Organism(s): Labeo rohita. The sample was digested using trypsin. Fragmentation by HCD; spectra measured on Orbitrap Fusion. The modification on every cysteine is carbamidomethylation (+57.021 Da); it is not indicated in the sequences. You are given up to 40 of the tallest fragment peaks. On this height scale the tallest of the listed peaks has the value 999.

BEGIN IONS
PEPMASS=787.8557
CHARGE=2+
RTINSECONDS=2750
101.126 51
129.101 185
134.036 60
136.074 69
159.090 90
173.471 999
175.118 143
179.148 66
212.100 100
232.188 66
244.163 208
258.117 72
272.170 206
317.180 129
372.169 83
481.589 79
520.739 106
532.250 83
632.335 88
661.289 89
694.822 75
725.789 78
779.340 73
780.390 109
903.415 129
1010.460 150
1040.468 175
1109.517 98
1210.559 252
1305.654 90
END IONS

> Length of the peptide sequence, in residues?
Number of residues: 13.

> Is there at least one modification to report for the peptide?
No, none to report.

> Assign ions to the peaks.
  244.163 y2
  532.250 y5
  661.289 y6
  903.415 y8
  1040.468 y9
  520.739 y9 2+
  258.117 b2
  129.101 y1-H2O
  779.340 precursor-NH3 2+
  136.074 imm Y
  159.090 imm W

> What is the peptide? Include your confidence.
WANYHLEEAGCPK
Conf.: 0.99

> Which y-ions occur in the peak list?
y2, y5, y6, y8 and y9.